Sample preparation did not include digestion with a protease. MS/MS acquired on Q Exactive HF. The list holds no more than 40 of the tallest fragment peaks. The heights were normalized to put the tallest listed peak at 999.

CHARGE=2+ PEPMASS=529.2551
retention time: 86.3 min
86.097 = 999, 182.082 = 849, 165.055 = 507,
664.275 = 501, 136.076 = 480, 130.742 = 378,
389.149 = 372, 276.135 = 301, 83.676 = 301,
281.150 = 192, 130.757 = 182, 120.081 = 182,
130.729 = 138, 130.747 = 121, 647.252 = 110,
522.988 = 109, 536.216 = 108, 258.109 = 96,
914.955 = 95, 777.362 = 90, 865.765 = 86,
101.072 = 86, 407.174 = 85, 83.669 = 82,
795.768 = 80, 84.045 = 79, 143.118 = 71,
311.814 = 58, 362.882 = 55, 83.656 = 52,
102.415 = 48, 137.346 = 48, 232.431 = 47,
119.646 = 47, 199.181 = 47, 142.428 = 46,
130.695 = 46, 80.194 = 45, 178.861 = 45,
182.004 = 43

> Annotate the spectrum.
ion	m/z
y1 +Y	182.08
y2 +V	281.15
b2 +FQ	276.14
b3 +M	407.17
b4 +E	536.22
b5 +Q	664.28
b6 +I	777.36
b5-17	647.25
internal EQ	258.11
internal QME	389.15
imm E-18	84.05
imm L/I	86.10
imm Q	101.07
imm F	120.08
imm Y	136.08

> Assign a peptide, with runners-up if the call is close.
FQMEQIVY
Estimated confidence: almost certain, 99%

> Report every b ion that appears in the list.
b2, b3, b4, b5 and b6.

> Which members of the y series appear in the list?
y1 and y2.